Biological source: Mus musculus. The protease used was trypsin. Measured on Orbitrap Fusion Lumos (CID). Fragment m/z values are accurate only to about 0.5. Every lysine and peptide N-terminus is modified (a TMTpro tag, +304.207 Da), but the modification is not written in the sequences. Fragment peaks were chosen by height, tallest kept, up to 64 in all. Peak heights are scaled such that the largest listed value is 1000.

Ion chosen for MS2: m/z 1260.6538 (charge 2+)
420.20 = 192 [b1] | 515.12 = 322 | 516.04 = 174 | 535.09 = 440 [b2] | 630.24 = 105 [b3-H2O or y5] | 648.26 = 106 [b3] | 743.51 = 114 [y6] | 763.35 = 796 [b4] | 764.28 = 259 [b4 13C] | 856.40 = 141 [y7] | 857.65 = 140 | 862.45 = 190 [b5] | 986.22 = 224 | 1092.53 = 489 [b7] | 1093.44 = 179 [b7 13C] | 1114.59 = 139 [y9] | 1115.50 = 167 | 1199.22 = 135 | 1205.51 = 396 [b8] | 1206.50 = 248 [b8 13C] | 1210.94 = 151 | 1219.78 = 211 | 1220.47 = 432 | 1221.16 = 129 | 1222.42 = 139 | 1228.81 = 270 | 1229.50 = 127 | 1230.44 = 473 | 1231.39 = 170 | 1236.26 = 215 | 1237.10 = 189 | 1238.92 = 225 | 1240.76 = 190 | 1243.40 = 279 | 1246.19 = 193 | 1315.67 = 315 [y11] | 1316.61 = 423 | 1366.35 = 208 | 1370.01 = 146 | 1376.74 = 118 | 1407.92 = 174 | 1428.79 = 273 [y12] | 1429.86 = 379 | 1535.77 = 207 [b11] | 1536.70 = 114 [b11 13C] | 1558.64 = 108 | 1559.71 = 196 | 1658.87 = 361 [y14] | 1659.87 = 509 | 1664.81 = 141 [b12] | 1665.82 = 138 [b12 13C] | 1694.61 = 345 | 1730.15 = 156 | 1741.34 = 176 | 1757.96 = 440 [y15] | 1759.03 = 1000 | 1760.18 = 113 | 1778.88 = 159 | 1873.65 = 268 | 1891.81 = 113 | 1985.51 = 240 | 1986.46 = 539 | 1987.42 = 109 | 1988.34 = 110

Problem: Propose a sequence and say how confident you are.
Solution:
#1 DDLDVTELSNEELLDQLVR, confident